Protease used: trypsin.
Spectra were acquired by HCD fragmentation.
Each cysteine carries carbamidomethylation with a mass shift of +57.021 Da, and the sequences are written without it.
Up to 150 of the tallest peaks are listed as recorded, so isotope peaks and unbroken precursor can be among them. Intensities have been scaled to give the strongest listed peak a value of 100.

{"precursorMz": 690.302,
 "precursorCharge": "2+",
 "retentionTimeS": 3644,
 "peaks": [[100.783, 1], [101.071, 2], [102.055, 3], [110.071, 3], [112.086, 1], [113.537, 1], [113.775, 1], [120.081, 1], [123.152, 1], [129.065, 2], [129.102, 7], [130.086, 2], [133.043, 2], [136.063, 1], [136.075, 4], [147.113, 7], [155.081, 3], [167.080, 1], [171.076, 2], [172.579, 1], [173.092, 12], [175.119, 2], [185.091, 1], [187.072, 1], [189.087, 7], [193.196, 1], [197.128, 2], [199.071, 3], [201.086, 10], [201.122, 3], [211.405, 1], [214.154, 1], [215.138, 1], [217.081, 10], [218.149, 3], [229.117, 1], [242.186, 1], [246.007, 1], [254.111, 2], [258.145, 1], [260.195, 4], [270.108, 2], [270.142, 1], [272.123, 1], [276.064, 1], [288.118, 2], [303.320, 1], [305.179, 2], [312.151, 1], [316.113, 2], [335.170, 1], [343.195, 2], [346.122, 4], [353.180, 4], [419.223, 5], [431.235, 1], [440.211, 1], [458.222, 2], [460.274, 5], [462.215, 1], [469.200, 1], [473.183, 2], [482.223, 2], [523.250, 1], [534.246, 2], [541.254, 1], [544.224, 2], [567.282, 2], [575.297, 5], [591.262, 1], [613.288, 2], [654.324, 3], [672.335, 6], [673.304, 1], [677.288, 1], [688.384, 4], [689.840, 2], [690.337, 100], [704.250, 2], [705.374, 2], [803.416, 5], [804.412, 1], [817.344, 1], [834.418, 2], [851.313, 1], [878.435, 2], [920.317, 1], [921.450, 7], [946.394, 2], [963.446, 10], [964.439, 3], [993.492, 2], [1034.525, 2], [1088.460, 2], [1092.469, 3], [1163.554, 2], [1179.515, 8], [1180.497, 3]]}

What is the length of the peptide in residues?
12 residues in total.

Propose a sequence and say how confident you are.
AESECDLDAEIK
Reliability: 0.99

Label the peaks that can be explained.
147.113 → y1
260.195 → y2
460.274 → y4
575.297 → y5
688.384 → y6
803.416 → y7
963.446 → y8
482.223 → y8²⁺
1092.469 → y9
1179.515 → y10
201.086 → b2
288.118 → b3
920.317 → b8
129.102 → y1-H2O
130.086 → y1-NH3
242.186 → y2-H2O
270.108 → b3-H2O
173.092 → a2
316.113 → int DAE
346.122 → int ESE
102.055 → imm. E
133.043 → imm. C(cam)
804.412 → y7 13C